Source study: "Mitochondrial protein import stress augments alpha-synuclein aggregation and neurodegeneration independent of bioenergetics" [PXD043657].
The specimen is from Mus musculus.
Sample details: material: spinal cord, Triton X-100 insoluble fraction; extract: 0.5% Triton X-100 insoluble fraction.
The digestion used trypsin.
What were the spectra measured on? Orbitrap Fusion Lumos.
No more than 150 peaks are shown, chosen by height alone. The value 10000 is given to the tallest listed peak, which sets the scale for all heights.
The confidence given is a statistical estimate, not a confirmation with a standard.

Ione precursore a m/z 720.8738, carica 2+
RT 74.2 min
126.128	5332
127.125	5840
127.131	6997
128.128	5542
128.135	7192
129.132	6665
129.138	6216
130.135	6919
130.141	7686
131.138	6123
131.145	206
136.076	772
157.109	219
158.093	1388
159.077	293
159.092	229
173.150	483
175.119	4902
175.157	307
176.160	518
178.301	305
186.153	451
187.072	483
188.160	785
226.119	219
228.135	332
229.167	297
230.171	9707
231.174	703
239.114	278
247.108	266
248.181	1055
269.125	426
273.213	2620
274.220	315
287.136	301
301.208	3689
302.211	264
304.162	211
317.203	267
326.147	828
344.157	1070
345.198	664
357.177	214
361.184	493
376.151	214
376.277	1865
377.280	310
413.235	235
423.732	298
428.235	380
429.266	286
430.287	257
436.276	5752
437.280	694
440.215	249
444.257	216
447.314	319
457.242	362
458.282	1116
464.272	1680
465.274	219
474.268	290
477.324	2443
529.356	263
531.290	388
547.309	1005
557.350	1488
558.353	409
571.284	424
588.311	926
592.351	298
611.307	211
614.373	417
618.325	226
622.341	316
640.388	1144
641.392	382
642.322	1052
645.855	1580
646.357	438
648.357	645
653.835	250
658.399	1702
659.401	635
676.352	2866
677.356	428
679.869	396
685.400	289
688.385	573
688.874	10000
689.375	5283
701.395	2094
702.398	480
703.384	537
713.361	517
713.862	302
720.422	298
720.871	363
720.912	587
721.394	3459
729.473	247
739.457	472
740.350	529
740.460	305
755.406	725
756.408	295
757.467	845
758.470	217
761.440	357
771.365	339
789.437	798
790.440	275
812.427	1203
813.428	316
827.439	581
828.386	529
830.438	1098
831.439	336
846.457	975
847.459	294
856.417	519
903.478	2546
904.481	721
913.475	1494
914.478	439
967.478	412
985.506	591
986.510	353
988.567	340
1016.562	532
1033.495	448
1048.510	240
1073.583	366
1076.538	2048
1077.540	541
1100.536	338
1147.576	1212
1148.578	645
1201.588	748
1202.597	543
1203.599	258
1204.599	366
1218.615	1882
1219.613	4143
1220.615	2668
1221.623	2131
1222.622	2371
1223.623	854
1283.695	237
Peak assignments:
175.119  y1
304.162  y2
361.184  y3
474.268  y4
531.290  y5
588.311  y6
701.395  y7
830.438  y8
301.208  b1
464.272  b2
611.307  b3
740.350  b4
967.478  b7
157.109  y1-H2O
158.093  y1-NH3
287.136  y2-NH3
344.157  y3-NH3
457.242  y4-NH3
571.284  y6-NH3
812.427  y8-H2O
913.475  y9-CH4SO
1076.538  y10-CH4SO
547.309  b3-CH4SO
676.352  b4-CH4SO
789.437  b5-CH4SO
846.457  b6-CH4SO
903.478  b7-CH4SO
1016.562  b8-CH4SO
1073.583  b9-CH4SO
273.213  a1
436.276  a2
688.874  precursor-CH4SO^2
720.871  precursor^2
228.135  internal LGG
357.177  internal ELGG
136.076  imm(Y)
230.171  tag ion
126.128  reporter ion
127.125  reporter ion
127.131  reporter ion
128.128  reporter ion
128.135  reporter ion
129.132  reporter ion
129.138  reporter ion
130.135  reporter ion
130.141  reporter ion
131.138  reporter ion
131.145  reporter ion
231.174  tag ion iso1
302.211  b1 iso1
437.280  a2 iso1
465.274  b2 iso1
677.356  b4-CH4SO iso1
689.375  precursor-CH4SO^2 iso1
702.398  y7 iso1
790.440  b5-CH4SO iso1
813.428  y8-H2O iso1
831.439  y8 iso1
847.459  b6-CH4SO iso1
904.481  b7-CH4SO iso1
914.478  y9-CH4SO iso1
1077.540  y10-CH4SO iso1
Call: (+229.16)-AYM(+15.99)ELGGLGER - 99%
Molecular formula: C59[13C]4H102N15[15N]O20S
Mass error: +3.4 ppm
Share of listed intensity explained: 70%
Residues whose order the peaks leave open: none